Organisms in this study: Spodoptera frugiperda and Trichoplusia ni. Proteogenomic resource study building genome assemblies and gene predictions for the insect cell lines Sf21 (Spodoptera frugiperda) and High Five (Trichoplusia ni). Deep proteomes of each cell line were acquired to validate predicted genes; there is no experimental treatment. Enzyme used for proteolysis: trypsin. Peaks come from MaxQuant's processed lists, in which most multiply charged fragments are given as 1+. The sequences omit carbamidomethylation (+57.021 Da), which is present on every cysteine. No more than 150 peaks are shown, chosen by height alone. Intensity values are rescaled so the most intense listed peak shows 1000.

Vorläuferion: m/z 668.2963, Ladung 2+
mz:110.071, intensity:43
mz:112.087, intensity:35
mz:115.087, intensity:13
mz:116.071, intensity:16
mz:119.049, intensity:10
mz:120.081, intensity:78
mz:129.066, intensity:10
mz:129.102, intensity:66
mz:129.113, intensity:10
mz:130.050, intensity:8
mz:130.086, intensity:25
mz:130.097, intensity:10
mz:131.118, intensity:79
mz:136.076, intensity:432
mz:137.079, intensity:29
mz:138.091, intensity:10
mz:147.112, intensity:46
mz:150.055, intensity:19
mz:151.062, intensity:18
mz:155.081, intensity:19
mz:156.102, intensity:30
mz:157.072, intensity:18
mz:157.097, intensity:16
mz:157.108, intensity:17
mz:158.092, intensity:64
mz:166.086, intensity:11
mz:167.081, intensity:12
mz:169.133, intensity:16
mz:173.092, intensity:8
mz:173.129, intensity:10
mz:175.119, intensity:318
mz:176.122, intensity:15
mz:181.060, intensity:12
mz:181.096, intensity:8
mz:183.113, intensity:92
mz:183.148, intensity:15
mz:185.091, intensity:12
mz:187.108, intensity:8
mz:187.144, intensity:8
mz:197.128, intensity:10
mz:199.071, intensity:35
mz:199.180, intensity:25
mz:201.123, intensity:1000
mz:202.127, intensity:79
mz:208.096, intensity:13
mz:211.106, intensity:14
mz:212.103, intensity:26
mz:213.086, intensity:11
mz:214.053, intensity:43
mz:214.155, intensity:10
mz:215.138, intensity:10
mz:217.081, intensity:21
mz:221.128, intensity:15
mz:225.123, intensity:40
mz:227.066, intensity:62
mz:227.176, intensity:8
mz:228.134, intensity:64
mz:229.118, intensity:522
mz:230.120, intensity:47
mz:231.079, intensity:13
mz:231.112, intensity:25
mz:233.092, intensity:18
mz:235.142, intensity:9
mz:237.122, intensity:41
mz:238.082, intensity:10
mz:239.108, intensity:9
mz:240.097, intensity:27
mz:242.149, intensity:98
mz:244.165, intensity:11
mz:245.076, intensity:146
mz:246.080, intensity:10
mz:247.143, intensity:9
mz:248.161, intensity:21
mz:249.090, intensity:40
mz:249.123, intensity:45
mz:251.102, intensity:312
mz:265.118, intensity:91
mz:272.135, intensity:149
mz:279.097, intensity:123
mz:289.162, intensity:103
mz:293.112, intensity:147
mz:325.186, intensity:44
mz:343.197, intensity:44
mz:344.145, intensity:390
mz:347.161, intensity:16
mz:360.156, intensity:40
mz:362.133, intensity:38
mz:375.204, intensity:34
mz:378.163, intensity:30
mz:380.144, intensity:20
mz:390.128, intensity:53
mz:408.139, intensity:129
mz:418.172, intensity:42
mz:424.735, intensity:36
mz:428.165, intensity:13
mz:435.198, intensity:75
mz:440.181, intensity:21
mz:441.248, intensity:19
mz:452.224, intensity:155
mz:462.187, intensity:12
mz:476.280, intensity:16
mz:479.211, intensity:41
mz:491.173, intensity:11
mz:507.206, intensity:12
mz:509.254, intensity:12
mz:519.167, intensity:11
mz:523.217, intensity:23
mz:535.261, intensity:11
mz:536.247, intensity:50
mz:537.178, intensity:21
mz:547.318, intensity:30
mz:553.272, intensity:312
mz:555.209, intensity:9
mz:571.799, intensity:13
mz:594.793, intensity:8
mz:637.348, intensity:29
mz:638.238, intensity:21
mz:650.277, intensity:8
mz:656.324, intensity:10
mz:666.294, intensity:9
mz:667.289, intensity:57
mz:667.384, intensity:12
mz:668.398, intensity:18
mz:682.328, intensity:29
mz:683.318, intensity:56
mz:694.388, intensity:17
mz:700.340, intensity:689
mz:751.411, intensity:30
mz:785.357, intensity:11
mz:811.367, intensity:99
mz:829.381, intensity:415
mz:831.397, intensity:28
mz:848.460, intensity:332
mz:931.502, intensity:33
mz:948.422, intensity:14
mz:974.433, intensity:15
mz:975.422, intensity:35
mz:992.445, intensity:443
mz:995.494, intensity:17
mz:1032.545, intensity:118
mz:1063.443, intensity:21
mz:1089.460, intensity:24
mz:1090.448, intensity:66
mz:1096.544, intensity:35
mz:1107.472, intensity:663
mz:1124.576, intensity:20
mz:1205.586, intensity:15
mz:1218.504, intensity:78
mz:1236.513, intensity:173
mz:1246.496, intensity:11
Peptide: VEDYEFTYNR
Est. probability: 99%
Mods: none
Chemical formula: C60H82N14O21
Theoretical neutral mass: 1334.5779 Da
Share of listed intensity explained: 76%
Cleavages seen: 9 of 9
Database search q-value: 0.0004
Residues whose order the peaks leave open: none
Peak assignments:
112.087  immonium R-NH3
120.081  immonium F
129.113  immonium R
136.076  immonium Y
137.079  immonium Y M+1
157.108  y1-H2O
158.092  y1-NH3
175.119  y1
176.122  y1 M+1
201.123  a2
202.127  a2 M+1
211.106  b2-H2O
217.081  int. ED-CO
221.128  int. FT-CO
227.066  int. ED-H2O
229.118  b2
230.120  b2 M+1
231.112  int. FT-H2O
237.122  int. TY-CO
245.076  int. ED
246.080  int. ED M+1
249.123  int. FT
251.102  int. DY-CO
265.118  int. TY
272.135  y2-NH3
279.097  int. DY
289.162  y2
293.112  int. YE
344.145  b3
360.156  int. EFT-H2O
378.163  int. EFT
390.128  int. EDY-H2O
408.139  int. EDY
435.198  y3-NH3
440.181  int. YEF
452.224  y3
479.211  a4
507.206  b4
535.261  y4-H2O
536.247  y4-NH3
537.178  int. EDYE
553.272  y4
555.209  int. DYEF
682.328  y5-H2O
683.318  y5-NH3
700.340  y5
811.367  y6-H2O
829.381  y6
974.433  y7-H2O
975.422  y7-NH3
992.445  y7
1089.460  y8-H2O
1090.448  y8-NH3
1107.472  y8
1218.504  y9-H2O
1236.513  y9